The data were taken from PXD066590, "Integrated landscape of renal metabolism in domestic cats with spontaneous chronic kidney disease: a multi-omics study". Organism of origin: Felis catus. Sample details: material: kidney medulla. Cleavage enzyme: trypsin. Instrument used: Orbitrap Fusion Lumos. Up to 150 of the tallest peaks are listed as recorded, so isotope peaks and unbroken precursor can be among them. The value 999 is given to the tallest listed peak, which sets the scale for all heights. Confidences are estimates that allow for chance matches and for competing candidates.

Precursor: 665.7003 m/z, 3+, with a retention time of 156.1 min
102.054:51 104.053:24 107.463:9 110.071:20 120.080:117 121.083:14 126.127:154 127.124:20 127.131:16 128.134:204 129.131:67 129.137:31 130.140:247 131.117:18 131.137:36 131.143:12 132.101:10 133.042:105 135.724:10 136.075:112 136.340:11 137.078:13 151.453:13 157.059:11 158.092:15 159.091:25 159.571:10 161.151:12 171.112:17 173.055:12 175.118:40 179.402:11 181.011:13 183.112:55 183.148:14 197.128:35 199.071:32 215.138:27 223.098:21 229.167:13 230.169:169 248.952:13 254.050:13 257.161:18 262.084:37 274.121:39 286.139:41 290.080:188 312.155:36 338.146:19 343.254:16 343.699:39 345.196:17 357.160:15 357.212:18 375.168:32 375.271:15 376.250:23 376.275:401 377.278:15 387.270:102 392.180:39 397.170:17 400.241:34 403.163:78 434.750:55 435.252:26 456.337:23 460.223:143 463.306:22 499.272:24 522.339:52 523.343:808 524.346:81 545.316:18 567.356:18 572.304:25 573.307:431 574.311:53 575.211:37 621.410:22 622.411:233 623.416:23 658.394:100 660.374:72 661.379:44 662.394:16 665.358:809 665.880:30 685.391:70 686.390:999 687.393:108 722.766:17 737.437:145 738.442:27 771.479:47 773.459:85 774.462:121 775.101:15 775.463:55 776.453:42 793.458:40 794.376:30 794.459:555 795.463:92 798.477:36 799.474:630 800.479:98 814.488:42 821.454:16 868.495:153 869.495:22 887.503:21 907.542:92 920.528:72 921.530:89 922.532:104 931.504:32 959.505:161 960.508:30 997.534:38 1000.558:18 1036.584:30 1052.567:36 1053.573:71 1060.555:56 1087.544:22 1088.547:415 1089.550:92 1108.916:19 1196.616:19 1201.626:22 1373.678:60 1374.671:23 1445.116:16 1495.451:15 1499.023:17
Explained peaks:
102.054,E immonium
120.080,F immonium
121.083,F immonium iso1
126.127,reporter
127.124,reporter
127.131,reporter
128.134,reporter
129.131,reporter
129.137,reporter
130.140,reporter
131.137,reporter
131.143,reporter
133.042,C(cam) immonium
171.112,internal IG
173.055,internal GD
230.169,tag ion
262.084,internal C(cam)E-CO
274.121,internal IC(cam)
286.139,internal IGD
290.080,internal C(cam)E
345.196,b1
376.275,y1
377.278,y1 iso1
403.163,internal IC(cam)E
460.223,b2
523.343,y2
524.346,y2 iso1
545.316,a3
573.307,b3
574.311,b3 iso1
622.411,y3
623.416,y3 iso1
658.394,a4
686.390,b4
687.393,b4 iso1
737.437,y4
738.442,y4 iso1
771.479,a5
776.453,y5-H2O
794.459,y5
795.463,y5 iso1
799.474,b5
800.479,b5 iso1
907.542,y6
931.504,a6
959.505,b6
960.508,b6 iso1
1036.584,y7
1060.555,a7
1088.547,b7
1089.550,b7 iso1
1196.616,y8
1201.626,b8
1373.678,b10
1374.671,b10 iso1
Rank 1: (tmt)-DDLIIC(cam)EIGDVFK(tmt) (prob. 0.99)
Theoretical neutral mass: 1994.0800 Da
Error: -0.5 ppm
Protein's organism: Felis catus
Observed mass: 1994.079 Da
Residues the ladder does not order: none